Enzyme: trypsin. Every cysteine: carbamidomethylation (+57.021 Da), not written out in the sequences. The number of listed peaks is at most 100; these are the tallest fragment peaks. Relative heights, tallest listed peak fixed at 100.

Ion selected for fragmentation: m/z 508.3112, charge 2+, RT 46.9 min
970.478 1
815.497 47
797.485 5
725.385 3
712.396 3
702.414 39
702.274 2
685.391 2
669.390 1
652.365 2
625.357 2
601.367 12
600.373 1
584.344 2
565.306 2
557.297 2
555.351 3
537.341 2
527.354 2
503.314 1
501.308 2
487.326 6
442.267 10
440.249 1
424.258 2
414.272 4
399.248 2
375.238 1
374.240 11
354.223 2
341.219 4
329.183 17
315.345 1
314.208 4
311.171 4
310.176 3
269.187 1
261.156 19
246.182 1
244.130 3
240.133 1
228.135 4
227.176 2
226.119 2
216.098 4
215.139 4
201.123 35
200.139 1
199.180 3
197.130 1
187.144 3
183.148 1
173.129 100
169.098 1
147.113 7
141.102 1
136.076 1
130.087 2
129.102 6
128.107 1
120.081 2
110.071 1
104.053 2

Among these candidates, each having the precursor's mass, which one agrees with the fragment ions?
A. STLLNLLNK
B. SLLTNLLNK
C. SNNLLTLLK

B, peptide SLLTNLLNK.

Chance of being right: 99%
Fragment ions: a2 = 173.129, y7 = 815.497, y6 = 702.414, b2 = 201.123, y2 = 261.156, internal LTN = 329.183, y5 = 601.367, y3 = 374.240, internal LLTN = 442.267, y1 = 147.113, y1-H2O = 129.102, y4 = 487.326, y7-H2O = 797.485, internal NL = 228.135, internal TN = 216.098, internal LT = 215.139, b3 = 314.208, internal LTN-H2O = 311.171, internal NLL = 341.219, internal LL-CO = 199.180, internal LT-CO = 187.144, y2-NH3 = 244.130, y1-NH3 = 130.087, y6-NH3 = 685.391, y7-H2O²⁺ = 399.248, internal LL = 227.176, y5-NH3 = 584.344, b6-NH3 = 625.357, internal NL-CO = 200.139, internal LT-H2O = 197.130